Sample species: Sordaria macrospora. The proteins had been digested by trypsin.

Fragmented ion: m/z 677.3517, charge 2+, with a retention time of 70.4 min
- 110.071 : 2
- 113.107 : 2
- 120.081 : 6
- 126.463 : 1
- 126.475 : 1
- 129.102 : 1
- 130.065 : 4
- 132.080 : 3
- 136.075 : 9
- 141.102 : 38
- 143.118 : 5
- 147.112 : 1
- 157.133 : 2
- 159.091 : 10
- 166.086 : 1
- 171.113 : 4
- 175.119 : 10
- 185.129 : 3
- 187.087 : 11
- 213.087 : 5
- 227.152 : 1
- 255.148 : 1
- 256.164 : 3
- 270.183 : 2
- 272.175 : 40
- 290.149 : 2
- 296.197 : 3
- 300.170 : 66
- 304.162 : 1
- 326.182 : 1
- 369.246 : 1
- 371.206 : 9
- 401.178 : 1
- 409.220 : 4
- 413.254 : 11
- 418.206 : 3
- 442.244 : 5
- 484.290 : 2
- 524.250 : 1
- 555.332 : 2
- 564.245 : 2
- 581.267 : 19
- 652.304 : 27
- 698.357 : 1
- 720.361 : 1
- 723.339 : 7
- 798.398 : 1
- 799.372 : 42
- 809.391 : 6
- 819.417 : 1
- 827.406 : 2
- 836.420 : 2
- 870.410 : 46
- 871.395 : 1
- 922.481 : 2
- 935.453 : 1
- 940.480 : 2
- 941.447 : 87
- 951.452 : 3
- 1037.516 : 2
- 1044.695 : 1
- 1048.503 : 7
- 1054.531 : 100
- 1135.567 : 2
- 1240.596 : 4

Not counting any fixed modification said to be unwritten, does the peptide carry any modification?
Nope.

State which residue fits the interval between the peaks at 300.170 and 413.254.
A difference of 113.084 is observed; it matches leucine or isoleucine (L/I), residue mass 113.084.

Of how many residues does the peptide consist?
Residues: 11.

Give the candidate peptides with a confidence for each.
IWLAAFAYNER
Conf.: 0.99
Could also be: none found

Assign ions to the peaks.
120.08,immonium F
136.08,immonium Y
157.13,int(LA-CO)
159.09,immonium W
175.12,y1
185.13,int(LA)
256.16,int(LAA)
272.18,a2
290.15,int(AAF)
300.17,b2
304.16,y2
371.21,int(WLA)
401.18,y3-NH3
413.25,b3
418.21,y3
442.24,int(WLAA)
484.29,b4
555.33,b5
564.25,y4-NH3
581.27,y4
652.30,y5
799.37,y6
870.41,y7
941.45,y8
1054.53,y9

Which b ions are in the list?
b2, b3, b4 and b5.

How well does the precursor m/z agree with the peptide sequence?
The error is +0.8 ppm relative to the theoretical m/z of 677.3511.